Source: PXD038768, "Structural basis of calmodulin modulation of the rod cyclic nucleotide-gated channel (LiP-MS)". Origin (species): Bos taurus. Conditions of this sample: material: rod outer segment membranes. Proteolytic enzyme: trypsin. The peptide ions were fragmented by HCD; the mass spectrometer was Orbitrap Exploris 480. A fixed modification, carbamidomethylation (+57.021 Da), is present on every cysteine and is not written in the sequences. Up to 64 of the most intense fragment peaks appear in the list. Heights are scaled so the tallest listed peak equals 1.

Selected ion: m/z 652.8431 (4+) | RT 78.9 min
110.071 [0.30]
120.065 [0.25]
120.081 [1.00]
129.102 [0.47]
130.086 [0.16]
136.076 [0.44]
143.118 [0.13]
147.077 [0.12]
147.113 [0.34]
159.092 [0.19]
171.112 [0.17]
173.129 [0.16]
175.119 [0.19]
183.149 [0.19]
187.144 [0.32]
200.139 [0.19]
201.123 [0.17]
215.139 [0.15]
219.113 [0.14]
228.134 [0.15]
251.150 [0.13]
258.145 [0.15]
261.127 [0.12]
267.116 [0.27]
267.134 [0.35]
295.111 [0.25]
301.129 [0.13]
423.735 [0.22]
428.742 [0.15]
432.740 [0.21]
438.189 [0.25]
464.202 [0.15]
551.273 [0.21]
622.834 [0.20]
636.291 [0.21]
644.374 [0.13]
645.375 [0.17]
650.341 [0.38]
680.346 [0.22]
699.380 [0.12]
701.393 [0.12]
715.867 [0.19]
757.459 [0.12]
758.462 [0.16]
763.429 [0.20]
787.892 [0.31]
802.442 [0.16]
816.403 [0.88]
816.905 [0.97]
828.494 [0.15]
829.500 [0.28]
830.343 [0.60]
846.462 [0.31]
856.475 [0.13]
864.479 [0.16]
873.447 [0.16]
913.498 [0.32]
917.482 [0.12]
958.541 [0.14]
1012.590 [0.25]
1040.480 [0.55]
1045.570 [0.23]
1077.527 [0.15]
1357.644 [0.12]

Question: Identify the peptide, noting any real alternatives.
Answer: YHHLVLTIGGSADSQNLREELQK (very strong)

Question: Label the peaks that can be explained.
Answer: 110.071 -> Imm-H, 129.102 -> y1-H2O, 130.086 -> y1-NH3, 136.076 -> Imm-Y, 147.113 -> y1, 228.134 -> int(IGG), 258.145 -> y2-NH3, 267.134 -> b4-H2O(2+), 301.129 -> b2, 423.735 -> b7-H2O(2+), 432.740 -> b7(2+), 438.189 -> b3, 551.273 -> b4, 622.834 -> y10(2+), 650.341 -> b5, 680.346 -> y11(2+), 715.867 -> y12(2+), 763.429 -> b6, 787.892 -> y14(2+), 802.442 -> y6, 816.403 -> y15(2+), 816.905 -> y15(2+)+i, 846.462 -> b7-H2O, 864.479 -> b7

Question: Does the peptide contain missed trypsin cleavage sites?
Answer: Yes, 1: after R18.

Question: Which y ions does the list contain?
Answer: y1, y6, y10, y11, y12, y14 and y15.